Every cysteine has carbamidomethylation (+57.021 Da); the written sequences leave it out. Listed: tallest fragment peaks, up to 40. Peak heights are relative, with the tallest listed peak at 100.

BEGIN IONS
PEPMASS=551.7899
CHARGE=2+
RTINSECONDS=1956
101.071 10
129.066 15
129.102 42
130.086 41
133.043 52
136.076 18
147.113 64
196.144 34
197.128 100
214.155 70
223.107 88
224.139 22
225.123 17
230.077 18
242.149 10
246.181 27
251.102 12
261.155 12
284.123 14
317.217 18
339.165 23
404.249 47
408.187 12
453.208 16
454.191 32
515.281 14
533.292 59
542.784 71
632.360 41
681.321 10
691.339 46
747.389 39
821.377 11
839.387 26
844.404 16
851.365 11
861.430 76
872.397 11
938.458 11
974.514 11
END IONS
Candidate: QLNDVESAVK
Probability correct: 99%
Mods: none
Error: -1.2 ppm
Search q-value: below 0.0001
Neutral mass: 1101.565 Da
Residues whose order the peaks leave open: none
Identified fragments: y1 147.113 | y2 246.181 | y3 317.217 | y4 404.249 | y5 533.292 | y6 632.360 | y7 747.389 | y8 861.430 | y9 974.514 | b2 242.149 | y1-H2O 129.102 | y1-NH3 130.086 | y5-H2O 515.281 | y8-NH3 844.404 | b2-H2O 224.139 | b2-NH3 225.123 | b3-NH3 339.165 | b4-H2O 453.208 | b4-NH3 454.191 | b6-H2O 681.321 | b8-H2O 839.387 | b9-H2O 938.458 | a1 101.071 | a2 214.155 | parent-H2O²⁺ 542.784 | internal ND 230.077

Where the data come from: Recorded for this sample: organism: Arabidopsis thaliana; strain: Col-0; material: purified chloroplasts from rosette leaves; time: about 9 weeks after sowing; medium: potting mix, short day (10 h light); extract: PreOmics iST lysis, S-trap tryptic digest. The protease used was trypsin. The mass spectrometer used was Q Exactive HF, with HCD as the fragmentation method.